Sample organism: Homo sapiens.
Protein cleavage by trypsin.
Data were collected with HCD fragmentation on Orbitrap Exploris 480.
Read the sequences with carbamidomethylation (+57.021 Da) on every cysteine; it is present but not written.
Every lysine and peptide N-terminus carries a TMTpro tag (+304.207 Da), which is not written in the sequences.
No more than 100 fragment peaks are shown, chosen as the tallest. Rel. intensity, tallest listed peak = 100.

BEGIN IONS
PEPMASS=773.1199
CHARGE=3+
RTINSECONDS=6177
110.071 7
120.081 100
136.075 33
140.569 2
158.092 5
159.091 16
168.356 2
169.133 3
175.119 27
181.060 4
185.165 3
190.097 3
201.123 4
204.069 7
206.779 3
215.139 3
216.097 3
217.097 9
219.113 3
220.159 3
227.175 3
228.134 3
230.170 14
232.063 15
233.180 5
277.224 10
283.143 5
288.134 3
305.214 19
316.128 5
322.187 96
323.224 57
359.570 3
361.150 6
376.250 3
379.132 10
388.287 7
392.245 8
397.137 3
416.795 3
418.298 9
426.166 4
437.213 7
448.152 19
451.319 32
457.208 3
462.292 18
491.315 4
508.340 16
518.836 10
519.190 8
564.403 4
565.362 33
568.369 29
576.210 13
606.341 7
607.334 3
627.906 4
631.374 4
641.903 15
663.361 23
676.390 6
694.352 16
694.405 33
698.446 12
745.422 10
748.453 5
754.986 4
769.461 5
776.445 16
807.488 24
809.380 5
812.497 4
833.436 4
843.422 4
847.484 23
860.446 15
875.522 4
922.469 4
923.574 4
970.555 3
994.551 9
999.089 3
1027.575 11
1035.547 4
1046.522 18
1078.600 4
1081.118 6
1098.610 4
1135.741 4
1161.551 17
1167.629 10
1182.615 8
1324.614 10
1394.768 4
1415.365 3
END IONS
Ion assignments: 120.08 immonium F, 158.09 y1-NH3, 175.12 y1, 219.11 y3^2, 305.21 tag ion, 322.19 y2, 437.21 y3, 462.29 b3^2, 518.84 b4^2, 568.37 b5^2, 641.90 b6^2, 694.35 y6, 698.45 b7^2, 754.99 b8^2, 809.38 y7, 812.50 b9^2, 875.52 b11-H2O^2, 922.47 y8, 923.57 b3, 1035.55 y9, 1135.74 b5, 1182.62 y10, 1394.77 y12
Matches:
- KADIVFLLDGSIN[+0.9840]FR (0.99)
PTMs: deamidation on N13; Molecular formula: C95[13C]14H175N21[15N]4O29; Precursor error: +1.7 ppm; Bonds covered: 10 of 14; Protein: Collagen alpha-3(VI) chain (COL6A3, P12111); Protein's organism: Homo sapiens; Precursor neutral mass: 2316.338 Da; Order not fixed by the main ion series: K1-D3, G10-I12